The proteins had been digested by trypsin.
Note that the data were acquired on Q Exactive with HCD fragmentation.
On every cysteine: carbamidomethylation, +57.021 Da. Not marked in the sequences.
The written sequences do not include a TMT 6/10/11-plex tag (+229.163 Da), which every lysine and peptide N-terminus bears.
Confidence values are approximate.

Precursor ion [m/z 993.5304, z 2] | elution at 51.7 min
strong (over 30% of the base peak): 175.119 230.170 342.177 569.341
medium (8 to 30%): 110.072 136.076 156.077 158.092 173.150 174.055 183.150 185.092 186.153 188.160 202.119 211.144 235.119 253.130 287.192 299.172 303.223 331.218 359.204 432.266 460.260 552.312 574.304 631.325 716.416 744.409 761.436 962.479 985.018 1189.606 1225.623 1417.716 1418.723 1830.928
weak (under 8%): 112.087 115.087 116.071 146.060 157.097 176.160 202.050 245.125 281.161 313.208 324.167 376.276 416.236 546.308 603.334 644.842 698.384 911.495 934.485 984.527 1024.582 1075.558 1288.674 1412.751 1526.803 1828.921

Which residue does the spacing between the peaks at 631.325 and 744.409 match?
Difference 113.084, in line with leucine or isoleucine (L/I) (residue mass 113.084).

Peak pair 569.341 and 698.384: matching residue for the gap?
The step is 129.043; glutamate (E) has residue mass 129.043 and matches it.

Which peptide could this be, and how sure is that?
TENGLW(+31.99)LNVEPLPSR
Assignment confidence: 0.90

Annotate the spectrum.
m/z 175.119: y1
m/z 359.204: y3
m/z 569.341: y5
m/z 698.384: y6
m/z 911.495: y8
m/z 1024.582: y9
m/z 1412.751: y12
m/z 1526.803: y13
m/z 331.218: b1
m/z 460.260: b2
m/z 574.304: b3
m/z 631.325: b4
m/z 744.409: b5
m/z 962.479: b6
m/z 1075.558: b7
m/z 1189.606: b8
m/z 1288.674: b9
m/z 1417.716: b10
m/z 158.092: y1-17
m/z 245.125: y2-17
m/z 342.177: y3-17
m/z 552.312: y5-17
m/z 1225.623: y10-17
m/z 303.223: a1
m/z 432.266: a2
m/z 546.308: a3
m/z 603.334: a4
m/z 716.416: a5
m/z 934.485: a6
m/z 984.527: parent-18(2+)
m/z 985.018: parent-17(2+)
m/z 157.097: internal PS-28
m/z 183.150: internal PL-28
m/z 185.092: internal PS
m/z 211.144: internal PL
m/z 112.087: imm(R-17)
m/z 230.170: cleaved tag
m/z 1418.723: b10 13C

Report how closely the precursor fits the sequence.
A theoretical m/z of 993.5283 puts the error at +2.1 ppm.

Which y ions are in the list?
y1, y3, y5, y6, y8, y9, y12 and y13.

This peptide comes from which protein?
Cytochrome P450, family 4, subfamily f, polypeptide 39 (Cyp4f39, Q8BGU0), residues 517 to 531.

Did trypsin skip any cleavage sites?
There are none.